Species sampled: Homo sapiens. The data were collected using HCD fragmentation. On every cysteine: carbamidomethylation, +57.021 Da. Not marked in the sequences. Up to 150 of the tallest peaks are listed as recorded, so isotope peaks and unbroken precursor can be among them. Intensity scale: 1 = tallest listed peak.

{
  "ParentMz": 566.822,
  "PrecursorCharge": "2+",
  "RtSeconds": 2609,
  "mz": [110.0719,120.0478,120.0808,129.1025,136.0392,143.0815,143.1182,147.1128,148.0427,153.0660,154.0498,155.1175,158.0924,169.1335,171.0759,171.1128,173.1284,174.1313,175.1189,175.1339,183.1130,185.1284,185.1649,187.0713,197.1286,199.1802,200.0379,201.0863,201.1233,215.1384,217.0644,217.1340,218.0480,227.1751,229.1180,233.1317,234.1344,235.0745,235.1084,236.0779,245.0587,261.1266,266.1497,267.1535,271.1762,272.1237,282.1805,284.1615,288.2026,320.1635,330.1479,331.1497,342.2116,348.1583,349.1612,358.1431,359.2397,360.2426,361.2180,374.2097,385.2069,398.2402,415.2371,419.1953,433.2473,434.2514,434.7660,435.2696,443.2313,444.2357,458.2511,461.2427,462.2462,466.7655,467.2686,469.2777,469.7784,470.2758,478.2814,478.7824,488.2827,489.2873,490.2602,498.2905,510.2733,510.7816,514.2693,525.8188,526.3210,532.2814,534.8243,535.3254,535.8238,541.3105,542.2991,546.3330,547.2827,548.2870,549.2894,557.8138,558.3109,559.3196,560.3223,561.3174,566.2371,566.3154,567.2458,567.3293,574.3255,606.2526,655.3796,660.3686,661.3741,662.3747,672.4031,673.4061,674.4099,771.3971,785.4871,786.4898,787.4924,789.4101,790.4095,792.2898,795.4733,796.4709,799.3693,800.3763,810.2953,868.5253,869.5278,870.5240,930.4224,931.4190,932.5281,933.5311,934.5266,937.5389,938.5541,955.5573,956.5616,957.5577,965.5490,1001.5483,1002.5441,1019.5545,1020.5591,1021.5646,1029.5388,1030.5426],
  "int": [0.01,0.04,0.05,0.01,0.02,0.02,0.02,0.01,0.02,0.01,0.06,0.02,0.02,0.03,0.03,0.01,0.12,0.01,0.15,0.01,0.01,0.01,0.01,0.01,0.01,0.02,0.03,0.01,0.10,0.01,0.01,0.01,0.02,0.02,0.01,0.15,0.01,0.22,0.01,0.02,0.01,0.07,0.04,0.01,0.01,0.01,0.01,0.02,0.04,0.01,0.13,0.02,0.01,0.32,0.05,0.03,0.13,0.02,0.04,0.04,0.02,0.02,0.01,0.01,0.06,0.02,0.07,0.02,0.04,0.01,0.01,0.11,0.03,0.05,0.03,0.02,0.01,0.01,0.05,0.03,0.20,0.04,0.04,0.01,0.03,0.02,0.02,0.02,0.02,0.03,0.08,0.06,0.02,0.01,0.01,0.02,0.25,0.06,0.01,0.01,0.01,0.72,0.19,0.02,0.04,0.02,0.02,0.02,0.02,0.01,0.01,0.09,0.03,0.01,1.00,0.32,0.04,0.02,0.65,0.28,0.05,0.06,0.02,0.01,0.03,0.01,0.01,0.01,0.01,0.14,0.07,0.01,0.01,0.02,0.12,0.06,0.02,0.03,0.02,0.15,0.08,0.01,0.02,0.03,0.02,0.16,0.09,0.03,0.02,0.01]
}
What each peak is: 175.1189 is y1 +R, 288.2026 is y2 +I, 359.2397 is y3 +A, 488.2827 is y4 +E, 559.3196 is y5 +A, 672.4031 is y6 +L, 785.4871 is y7 +I, 932.5281 is y8 +M[Oxidation], 466.7655 is y8++, 1019.5545 is y9 +S, 201.1233 is b2 +IS, 348.1583 is b3 +M[Oxidation], 461.2427 is b4 +I, 574.3255 is b5 +L, 158.0924 is y1-NH3, 271.1762 is y2-NH3, 342.2116 is y3-NH3, 541.3105 is y5-H2O, 655.3796 is y6-NH3, 868.5253 is y8-CH4SO, 434.7660 is y8-CH4SO++, 458.2511 is y8-NH3++, 955.5573 is y9-CH4SO, 1001.5483 is y9-H2O, 183.1130 is b2-H2O, 284.1615 is b3-CH4SO, 330.1479 is b3-H2O, 443.2313 is b4-H2O, 173.1284 is a2, 320.1635 is a3, 433.2473 is a4, 546.3330 is a5, 534.8243 is prec-CH4SO++, 557.8138 is prec-H2O++, 185.1284 is int. LA, 199.1802 is int. IL-CO, 201.0863 is int. AE, 217.0644 is int. SM[Oxidation]-H2O, 227.1751 is int. IL, 233.1317 is int. M[Oxidation]I-CO, 235.0745 is int. SM[Oxidation], 261.1266 is int. M[Oxidation]I, 272.1237 is int. AEA, 374.2097 is int. M[Oxidation]IL, 385.2069 is int. LAEA, 174.1313 is a2 M+1, 234.1344 is int. M[Oxidation]I-CO M+1, 236.0779 is int. SM[Oxidation] M+1, 331.1497 is b3-H2O M+1, 349.1612 is b3 M+1, 360.2426 is y3 M+1, 434.2514 is a4 M+1, 435.2696 is y8-CH4SO++ M+1, 444.2357 is b4-H2O M+1, 462.2462 is b4 M+1, 467.2686 is y8++ M+1, 489.2873 is y4 M+1, 535.3254 is prec-CH4SO++ M+1, 535.8238 is prec-CH4SO++ M+2, 558.3109 is prec-H2O++ M+1, 560.3223 is y5 M+1, 673.4061 is y6 M+1, 674.4099 is y6 M+2, 786.4898 is y7 M+1, 787.4924 is y7 M+2, 869.5278 is y8-CH4SO M+1, 870.5240 is y8-CH4SO M+2, 933.5311 is y8 M+1, 934.5266 is y8 M+2, 956.5616 is y9-CH4SO M+1, 957.5577 is y9-CH4SO M+2, 1002.5441 is y9-H2O M+1, 1020.5591 is y9 M+1, 1021.5646 is y9 M+2
Potential peptides:
- ISM[Oxidation]ILAEAIR 0.99
Intensity explained: 79% | Bonds covered: 9 of 9 | Order not fixed by the main ion series: none